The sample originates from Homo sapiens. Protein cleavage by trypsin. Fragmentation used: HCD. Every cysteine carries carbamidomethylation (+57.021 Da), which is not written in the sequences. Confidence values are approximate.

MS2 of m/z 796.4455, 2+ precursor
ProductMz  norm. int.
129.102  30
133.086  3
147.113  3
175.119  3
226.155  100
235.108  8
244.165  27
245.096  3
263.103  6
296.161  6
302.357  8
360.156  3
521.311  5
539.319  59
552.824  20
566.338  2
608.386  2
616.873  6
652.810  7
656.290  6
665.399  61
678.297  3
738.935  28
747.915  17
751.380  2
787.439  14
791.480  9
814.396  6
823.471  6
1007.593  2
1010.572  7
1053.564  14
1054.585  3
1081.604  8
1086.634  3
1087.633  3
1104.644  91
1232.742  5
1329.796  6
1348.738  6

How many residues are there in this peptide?
Peptide length = 15 residues.

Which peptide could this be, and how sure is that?
DFPKPAINGLPPTPK (99%)

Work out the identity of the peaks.
129.102: y1-H2O, 147.113: y1, 226.155: y2-H2O, 235.108: a2, 244.165: y2, 245.096: b2-H2O, 263.103: b2, 296.161: int. PPT, 360.156: b3, 521.311: y5-H2O, 539.319: y5, 552.824: y11 2+, 616.873: y12 2+, 665.399: y13 2+, 738.935: y14 2+, 787.439: p-H2O 2+, 823.471: y8, 1007.593: y10, 1053.564: b10, 1086.634: y11-H2O, 1087.633: y11-NH3, 1104.644: y11, 1232.742: y12, 1329.796: y13, 1348.738: b13

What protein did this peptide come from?
Mitogen-activated protein kinase kinase kinase kinase 5 (MAP4K5, Q9Y4K4), residues 477 to 491.